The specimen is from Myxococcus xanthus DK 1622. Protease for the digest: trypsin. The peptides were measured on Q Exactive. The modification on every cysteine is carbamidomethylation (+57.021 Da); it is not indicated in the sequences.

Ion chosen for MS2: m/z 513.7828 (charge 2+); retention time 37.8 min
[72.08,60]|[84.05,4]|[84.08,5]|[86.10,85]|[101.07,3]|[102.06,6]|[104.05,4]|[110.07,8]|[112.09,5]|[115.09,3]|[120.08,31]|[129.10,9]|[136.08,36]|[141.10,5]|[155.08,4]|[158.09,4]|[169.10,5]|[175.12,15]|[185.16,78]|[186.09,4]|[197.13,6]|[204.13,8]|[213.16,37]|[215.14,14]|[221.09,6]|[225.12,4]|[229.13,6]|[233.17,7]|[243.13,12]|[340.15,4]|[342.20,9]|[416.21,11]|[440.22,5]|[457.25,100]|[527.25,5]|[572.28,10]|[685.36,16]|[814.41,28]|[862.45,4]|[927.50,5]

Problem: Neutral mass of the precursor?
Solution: 1025.551 Da, calculated as (m/z − 1.00728) × 2.

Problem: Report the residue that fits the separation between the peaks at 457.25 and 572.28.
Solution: That is a gap of 115.03, so it matches aspartate (D) (residue mass 115.03).

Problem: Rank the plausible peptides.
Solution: VLELDPANR
Assignment confidence: 0.99

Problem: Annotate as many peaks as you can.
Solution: {"72.08": "Imm-V", "84.05": "Imm-E-H2O", "86.10": "Imm-L/I", "102.06": "Imm-E", "112.09": "Imm-R-NH3", "141.10": "int. PA-CO", "158.09": "y1-NH3", "169.10": "int. PA", "175.12": "y1", "185.16": "a2", "186.09": "int. AN", "213.16": "b2", "215.14": "int. LE-CO", "225.12": "int. LE-H2O", "229.13": "y4²⁺", "243.13": "int. LE", "342.20": "b3", "440.22": "y4-NH3", "457.25": "y4", "572.28": "y5", "685.36": "y6", "814.41": "y7", "927.50": "y8"}

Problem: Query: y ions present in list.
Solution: y1, y4, y5, y6, y7 and y8.